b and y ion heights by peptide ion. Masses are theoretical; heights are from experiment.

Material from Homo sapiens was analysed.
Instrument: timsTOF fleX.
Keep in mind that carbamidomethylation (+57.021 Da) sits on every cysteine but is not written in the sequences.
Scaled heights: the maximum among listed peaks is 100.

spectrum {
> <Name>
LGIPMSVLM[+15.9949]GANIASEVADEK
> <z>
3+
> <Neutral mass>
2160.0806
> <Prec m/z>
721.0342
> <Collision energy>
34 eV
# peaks
[732.3560,35] y14^2
[939.4528,23] y18^2
[958.5100,48] b9
[961.4836,22] y9
[1015.5315,9] b10
[1024.5056,27] y20^2
[1075.5266,63] y10
[1086.5686,39] b11
[1200.6116,100] b12
[1203.5852,9] y12
[1313.6956,9] b13
}

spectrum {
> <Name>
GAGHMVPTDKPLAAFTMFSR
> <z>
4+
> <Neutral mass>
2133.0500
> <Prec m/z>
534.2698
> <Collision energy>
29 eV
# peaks
[454.1867,78] b5
[751.3556,38] b8
[788.3760,20] y6
[791.4083,20] y14^2
[859.4131,100] y7
[866.3825,52] b9
[994.4775,97] b10
[1140.5870,22] y10
}

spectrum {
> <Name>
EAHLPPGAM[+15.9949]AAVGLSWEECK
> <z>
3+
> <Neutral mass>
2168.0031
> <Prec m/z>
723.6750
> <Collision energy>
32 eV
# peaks
[625.2977,30] y11^2
[811.3711,27] y15^2
[838.3400,22] y6
[859.8975,35] y16^2
[920.4294,37] b9
[951.4241,40] y7
[991.4666,31] b10
[1008.4455,100] y8
[1062.5037,44] b11
[1107.5139,39] y9
[1161.5721,36] b12
[1178.5510,30] y10
}

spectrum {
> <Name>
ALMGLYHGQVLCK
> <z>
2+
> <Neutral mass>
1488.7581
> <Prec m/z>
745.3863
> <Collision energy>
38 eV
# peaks
[373.1904,40] b4
[841.4349,8] y7
[843.4182,48] b8
[971.4767,35] b9
[1004.4982,100] y8
[1070.5452,42] b10
[1117.5823,19] y9
}